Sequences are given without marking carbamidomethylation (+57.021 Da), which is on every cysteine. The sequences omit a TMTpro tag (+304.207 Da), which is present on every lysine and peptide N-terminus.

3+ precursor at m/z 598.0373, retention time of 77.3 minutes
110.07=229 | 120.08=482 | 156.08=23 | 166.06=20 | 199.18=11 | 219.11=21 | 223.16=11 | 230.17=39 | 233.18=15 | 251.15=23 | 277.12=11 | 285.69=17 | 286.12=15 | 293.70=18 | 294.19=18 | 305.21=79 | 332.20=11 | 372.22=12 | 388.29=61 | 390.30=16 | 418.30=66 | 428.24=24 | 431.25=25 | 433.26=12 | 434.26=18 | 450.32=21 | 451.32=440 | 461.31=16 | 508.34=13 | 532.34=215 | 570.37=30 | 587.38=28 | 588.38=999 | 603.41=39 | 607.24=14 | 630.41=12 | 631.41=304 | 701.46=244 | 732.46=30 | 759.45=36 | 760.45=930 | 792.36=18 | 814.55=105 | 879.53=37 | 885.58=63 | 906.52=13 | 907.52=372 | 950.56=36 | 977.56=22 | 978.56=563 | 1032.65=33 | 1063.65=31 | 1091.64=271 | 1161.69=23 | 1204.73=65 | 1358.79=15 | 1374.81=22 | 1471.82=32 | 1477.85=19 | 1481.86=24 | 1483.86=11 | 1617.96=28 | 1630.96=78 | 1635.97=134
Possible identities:
#1 LNVEFALIHK (near certain)
PTMs: only the fixed ones
Calculated mass: 1791.0904 Da
Share of listed intensity explained: 87%
Source protein: Ribose-phosphate pyrophosphokinase 2 (Prps2, P09330)
Residues: 185-194
Taxon: Rattus norvegicus
Precursor neutral mass: 1791.090 Da
Peak assignments: y1+ at 451.32 | y2+ at 588.38 | y3+ at 701.46 | y4+ at 814.55 | y5+ at 885.58 | y6+ at 1032.65 | y7+ at 1161.69 | y9+ at 1374.81 | b1+ at 418.30 | b2+ at 532.34 | b3+ at 631.41 | b4+ at 760.45 | b5+ at 907.52 | b6+ at 978.56 | b7+ at 1091.64 | b8+ at 1204.73 | y2-H2O+ at 570.37 | a1+ at 390.30 | a3+ at 603.41 | a4+ at 732.46 | a5+ at 879.53 | a6+ at 950.56 | a7+ at 1063.65 | internal-FA at 219.11 | internal-IH-CO at 223.16 | internal-IH at 251.15 | internal-EF at 277.12 | internal-FAL at 332.20 | imm(H) at 110.07 | imm(F) at 120.08 | tag ion at 305.21

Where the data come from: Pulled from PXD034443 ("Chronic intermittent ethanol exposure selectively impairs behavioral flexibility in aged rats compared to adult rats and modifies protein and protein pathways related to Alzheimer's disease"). The sample was taken from Rattus norvegicus. Recorded for this sample: material: hippocampus; time: young adult (8 weeks old at start); tmt mix: ethanol gavage and water gavage rats; fraction: 16. Digestion of the proteins employed trypsin. Measured on Q Exactive HF.